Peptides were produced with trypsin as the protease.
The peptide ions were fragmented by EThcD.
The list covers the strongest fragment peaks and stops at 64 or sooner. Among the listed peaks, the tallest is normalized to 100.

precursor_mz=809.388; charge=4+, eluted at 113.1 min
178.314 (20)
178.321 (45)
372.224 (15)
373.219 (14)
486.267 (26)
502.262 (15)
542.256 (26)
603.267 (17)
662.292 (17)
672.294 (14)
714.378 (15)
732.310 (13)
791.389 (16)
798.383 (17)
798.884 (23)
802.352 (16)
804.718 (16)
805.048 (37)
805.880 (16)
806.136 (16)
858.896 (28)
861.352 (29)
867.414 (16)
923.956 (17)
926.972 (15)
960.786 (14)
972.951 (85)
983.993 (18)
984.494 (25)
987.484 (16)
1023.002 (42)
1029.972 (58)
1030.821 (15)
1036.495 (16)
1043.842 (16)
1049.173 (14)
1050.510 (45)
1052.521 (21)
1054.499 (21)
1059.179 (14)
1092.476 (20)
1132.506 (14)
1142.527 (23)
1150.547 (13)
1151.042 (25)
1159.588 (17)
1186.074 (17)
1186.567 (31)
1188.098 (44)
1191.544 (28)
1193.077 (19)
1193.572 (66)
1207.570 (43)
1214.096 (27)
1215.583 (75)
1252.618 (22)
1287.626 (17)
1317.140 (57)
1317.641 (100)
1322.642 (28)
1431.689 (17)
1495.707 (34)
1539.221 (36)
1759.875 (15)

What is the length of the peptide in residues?
Residues: 29.

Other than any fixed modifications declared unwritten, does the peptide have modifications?
Yes. Mods: carbamidomethylation on C6.

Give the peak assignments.
791.389 (y21+++) | 603.267 (z5+) | 732.310 (z6+) | 861.352 (z7+) | 1132.506 (z10+) | 798.383 (z14++) | 987.484 (z17++) | 1023.002 (z18++) | 1214.096 (z22++) | 1287.626 (z23++) | 1030.821 (z27+++) | 1054.499 (z28+++) | 373.219 (c4+) | 502.262 (c5+) | 662.292 (c6+) | 1092.476 (c10+) | 1191.544 (c11+) | 926.972 (c17++) | 983.993 (c18++) | 1052.521 (c19++) | 1159.588 (c21++) | 1188.098 (c22++) | 1252.618 (c23++) | 1317.140 (c24++) | 1495.707 (c27++) | 1539.221 (c28++) | 798.884 (z14++ M+1) | 984.494 (c18++ M+1) | 1317.641 (c24++ M+1)

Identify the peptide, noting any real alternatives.
GAQVEC[Carbamidomethyl]FAPDVAQLHVINHLTGEEMPESR
Confidence: very high, 99%

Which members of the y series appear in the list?
y21.